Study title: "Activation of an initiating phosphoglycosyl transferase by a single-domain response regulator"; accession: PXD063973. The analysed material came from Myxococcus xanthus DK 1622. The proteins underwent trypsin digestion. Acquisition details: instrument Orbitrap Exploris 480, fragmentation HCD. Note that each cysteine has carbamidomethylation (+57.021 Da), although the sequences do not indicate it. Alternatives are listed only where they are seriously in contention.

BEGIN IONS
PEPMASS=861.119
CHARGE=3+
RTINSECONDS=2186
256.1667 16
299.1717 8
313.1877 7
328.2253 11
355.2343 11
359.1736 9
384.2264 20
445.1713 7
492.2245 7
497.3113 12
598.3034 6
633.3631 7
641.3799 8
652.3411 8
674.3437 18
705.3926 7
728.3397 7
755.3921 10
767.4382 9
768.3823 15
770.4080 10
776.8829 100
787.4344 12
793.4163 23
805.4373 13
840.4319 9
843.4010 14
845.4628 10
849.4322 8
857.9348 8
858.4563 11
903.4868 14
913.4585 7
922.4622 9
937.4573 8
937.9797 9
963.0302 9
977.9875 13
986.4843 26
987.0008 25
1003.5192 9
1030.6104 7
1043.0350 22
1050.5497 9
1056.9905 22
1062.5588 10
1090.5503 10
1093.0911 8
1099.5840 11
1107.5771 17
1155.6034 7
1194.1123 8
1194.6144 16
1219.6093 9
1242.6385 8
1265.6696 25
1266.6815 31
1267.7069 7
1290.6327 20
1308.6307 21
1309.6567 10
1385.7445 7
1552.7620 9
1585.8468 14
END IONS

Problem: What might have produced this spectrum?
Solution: AAIQLLQEEPVVAETMAIHNTFR [0.99]

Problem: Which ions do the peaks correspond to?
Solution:
256.1667,b3
313.1877,int AIQ
355.2343,int IQL
384.2264,b4
497.3113,b5
674.3437,y5
770.4080,y6-NH3
787.4344,y6
793.4163,y14²⁺
849.4322,y15-NH3²⁺
857.9348,y15²⁺
858.4563,y7
913.4585,y16-H2O²⁺
922.4622,y16²⁺
977.9875,y17-NH3²⁺
986.4843,y17²⁺
1043.0350,y18²⁺
1090.5503,y9
1099.5840,y19²⁺
1219.6093,y10
1290.6327,y11
1585.8468,y14

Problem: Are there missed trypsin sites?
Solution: None.

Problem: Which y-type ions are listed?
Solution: y5, y6, y7, y9, y10, y11, y14, y15, y16, y17, y18 and y19.

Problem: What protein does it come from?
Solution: Aminotransferase, class I (MXAN_1560, Q1DC11), residues 292 to 314.

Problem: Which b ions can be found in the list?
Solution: b3, b4 and b5.